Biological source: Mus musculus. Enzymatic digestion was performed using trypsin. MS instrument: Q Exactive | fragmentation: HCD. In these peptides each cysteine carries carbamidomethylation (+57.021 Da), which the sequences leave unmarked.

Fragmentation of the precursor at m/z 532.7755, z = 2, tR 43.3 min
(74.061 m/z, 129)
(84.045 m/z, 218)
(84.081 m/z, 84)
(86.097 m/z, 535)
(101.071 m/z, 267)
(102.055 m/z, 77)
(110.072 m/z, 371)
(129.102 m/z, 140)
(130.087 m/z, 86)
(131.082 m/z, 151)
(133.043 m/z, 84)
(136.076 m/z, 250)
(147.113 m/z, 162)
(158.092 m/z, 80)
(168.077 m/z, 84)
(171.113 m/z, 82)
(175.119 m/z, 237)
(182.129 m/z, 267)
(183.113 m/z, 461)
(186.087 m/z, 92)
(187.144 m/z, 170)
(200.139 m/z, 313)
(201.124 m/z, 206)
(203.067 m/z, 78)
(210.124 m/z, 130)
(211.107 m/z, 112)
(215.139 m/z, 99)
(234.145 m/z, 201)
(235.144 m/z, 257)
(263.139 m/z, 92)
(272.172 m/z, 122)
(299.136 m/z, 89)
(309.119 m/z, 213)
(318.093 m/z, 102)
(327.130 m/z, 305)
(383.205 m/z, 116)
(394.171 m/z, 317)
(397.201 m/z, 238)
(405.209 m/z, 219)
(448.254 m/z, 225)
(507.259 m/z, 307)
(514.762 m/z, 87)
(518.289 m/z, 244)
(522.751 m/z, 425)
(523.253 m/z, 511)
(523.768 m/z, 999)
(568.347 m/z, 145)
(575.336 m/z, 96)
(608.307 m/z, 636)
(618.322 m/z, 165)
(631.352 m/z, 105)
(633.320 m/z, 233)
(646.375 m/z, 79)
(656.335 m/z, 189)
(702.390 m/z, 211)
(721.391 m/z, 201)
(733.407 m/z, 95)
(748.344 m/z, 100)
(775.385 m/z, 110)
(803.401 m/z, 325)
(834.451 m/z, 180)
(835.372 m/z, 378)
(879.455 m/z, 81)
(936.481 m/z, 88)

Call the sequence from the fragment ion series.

Precursor (2+) at m/z 532.7755: neutral mass 1063.536 Da.

Stepping through the y ions from the C-terminus, beginning from water plus a proton (19.018):
y1 147.113: +128.095 = K
y2 234.145: +87.032 = S
y3 394.171: +160.026 = C(+57.02)
y4 507.259: +113.088 = L/I
y5 608.307: +101.048 = T
y6 721.391: +113.084 = L/I
y8 879.455: +158.064 = a gap that could be A + S, or G + T
y9 936.481: +57.026 = G
Delta mass, final y ion to intact peptide (MH+): 128.06 = Q

Result: QG<158.064>LTLCSK, incomplete where a mass is shown. Read L as L or I.

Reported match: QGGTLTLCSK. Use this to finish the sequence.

158.064 = GT (calculated 158.069)
Whole peptide: calculated 1063.533 Da, measured 1063.536.

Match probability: 99%
Identified fragments:
m/z 523.77: prec-H2O++
m/z 608.31: y5
m/z 86.10: L/I immonium
m/z 394.17: y3
m/z 507.26: y4
m/z 327.13: b4-NH3
m/z 101.07: a1
m/z 84.05: Q-NH3 immonium
m/z 721.39: y6
m/z 234.15: y2
m/z 147.11: y1
m/z 129.10: y1-H2O
m/z 74.06: T immonium
m/z 186.09: b2
m/z 936.48: y9
m/z 130.09: y1-NH3
m/z 133.04: C(cam) immonium
m/z 168.08: b2-H2O
m/z 84.08: K-NH3 immonium
m/z 879.46: y8
m/z 158.09: a2